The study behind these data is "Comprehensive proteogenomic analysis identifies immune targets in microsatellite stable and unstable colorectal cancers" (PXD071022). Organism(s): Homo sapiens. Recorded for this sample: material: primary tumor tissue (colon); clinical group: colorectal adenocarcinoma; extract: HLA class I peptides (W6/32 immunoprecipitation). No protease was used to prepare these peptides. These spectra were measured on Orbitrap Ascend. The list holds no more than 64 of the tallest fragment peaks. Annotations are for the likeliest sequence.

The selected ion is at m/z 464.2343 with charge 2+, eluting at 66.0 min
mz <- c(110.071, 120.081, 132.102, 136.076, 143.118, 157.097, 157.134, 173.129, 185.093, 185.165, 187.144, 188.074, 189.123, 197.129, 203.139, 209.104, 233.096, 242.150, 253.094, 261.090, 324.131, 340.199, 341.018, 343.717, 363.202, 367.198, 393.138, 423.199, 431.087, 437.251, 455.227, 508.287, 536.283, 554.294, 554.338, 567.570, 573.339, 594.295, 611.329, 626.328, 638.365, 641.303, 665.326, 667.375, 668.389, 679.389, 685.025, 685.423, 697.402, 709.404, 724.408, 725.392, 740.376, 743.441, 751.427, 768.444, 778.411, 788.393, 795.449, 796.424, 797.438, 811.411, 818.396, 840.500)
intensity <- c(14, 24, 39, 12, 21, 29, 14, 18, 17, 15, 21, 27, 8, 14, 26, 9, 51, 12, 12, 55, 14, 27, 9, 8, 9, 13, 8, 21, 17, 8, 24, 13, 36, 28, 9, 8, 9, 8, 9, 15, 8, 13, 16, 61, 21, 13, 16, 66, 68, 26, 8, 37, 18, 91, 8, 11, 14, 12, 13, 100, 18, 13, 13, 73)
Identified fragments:
y(1) +L 132.102
y(2) +A 203.139
y(3) +H 340.199
y(4) +D 455.227
y(5) +V 554.294
y(6) +I 667.375
y(7) +E 796.424
b(2) +ME 261.090
y(5)-H2O 536.283
y(7)-H2O 778.411
a(2) 233.096
int DHA 324.131
int VDHA 423.199
imm(H) 110.071
Hits:
#1 MEIVDHAL [99%]
Modified residues: none
Elemental formula: C40H66N10O13S
Theoretical neutral mass: 926.4532 Da
Precursor mass error: +1.0 ppm
Cleavages seen: 7 of 7
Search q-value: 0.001
Organism: Homo sapiens
Measured neutral mass: 926.454 Da
Residues whose order the peaks leave open: none
Looks chimeric with: SPGLRDVAL, 2+, precursor 464.27. Ions: b(2) 185.093, y(5) 573.339, b(6) 626.328, b(7) 725.392, y(7) 743.441, y(8) 840.500